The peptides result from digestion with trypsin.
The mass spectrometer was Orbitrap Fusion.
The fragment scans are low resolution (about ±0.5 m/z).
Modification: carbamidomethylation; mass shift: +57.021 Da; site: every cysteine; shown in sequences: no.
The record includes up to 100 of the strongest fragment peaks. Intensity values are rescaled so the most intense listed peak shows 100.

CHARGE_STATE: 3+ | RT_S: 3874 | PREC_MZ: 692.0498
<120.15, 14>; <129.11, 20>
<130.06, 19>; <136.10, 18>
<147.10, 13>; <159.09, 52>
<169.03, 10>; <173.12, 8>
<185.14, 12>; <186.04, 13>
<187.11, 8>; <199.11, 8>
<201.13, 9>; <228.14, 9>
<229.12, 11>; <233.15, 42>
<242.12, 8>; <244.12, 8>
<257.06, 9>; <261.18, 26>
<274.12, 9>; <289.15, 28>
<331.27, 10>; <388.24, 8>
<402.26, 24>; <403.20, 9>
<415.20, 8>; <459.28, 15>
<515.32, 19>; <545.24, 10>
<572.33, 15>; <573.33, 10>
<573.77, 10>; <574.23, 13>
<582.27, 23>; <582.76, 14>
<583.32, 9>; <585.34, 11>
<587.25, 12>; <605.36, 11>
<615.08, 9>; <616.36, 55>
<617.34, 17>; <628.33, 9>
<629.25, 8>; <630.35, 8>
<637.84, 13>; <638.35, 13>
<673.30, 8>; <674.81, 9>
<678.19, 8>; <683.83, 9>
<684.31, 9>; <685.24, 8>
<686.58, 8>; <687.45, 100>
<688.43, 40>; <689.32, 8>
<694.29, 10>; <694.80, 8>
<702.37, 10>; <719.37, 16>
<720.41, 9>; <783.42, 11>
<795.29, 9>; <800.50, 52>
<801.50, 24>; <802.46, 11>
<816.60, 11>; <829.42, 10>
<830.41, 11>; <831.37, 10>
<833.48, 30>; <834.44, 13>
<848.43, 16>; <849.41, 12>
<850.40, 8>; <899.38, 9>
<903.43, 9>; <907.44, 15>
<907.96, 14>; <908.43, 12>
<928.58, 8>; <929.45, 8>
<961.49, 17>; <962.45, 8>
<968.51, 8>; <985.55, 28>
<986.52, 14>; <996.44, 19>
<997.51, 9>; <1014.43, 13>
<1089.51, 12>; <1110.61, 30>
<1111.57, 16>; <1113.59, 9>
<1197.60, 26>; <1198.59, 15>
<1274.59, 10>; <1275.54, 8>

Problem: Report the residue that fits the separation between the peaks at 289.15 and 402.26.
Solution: Difference 113.11, in line with leucine or isoleucine (L/I) (residue mass 113.08).

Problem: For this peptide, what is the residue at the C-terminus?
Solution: R (arginine).

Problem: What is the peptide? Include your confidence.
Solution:
  FLNSKEELQGQIATLLGGR (very high, 99%)

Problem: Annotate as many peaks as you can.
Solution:
m/z 233.15: a2
m/z 261.18: b2
m/z 289.15: y3
m/z 402.26: y4
m/z 403.20: y4 13C
m/z 515.32: y5
m/z 545.24: b9^2+
m/z 572.33: b5-18
m/z 573.77: b10^2+
m/z 616.36: y6
m/z 617.34: y6 13C
m/z 637.84: b11^2+
m/z 678.19: y13^2+
m/z 687.45: y7
m/z 688.43: y7 13C
m/z 694.29: b12^2+
m/z 702.37: b6-17
m/z 719.37: b6
m/z 720.41: b6 13C
m/z 783.42: y8-17
m/z 800.50: y8
m/z 801.50: y8 13C
m/z 830.41: b7-18
m/z 848.43: b7
m/z 907.44: y17^2+
m/z 928.58: y9
m/z 961.49: b8
m/z 962.45: b8 13C
m/z 985.55: y10
m/z 986.52: y10 13C
m/z 1089.51: b9
m/z 1113.59: y11
m/z 1274.59: b11
m/z 1275.54: b11 13C

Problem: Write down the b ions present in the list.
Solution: b2, b6, b7, b8, b9, b10, b11 and b12.

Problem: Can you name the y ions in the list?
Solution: y3, y4, y5, y6, y7, y8, y9, y10, y11, y13 and y17.

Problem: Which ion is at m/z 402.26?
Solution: At m/z 402.26: y4, corresponding to the last 4 residues (LGGR), charge 1+.

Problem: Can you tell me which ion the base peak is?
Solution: The annotation at m/z 687.45 is y7, which stands for the last 7 residues (ATLLGGR), charge 1+.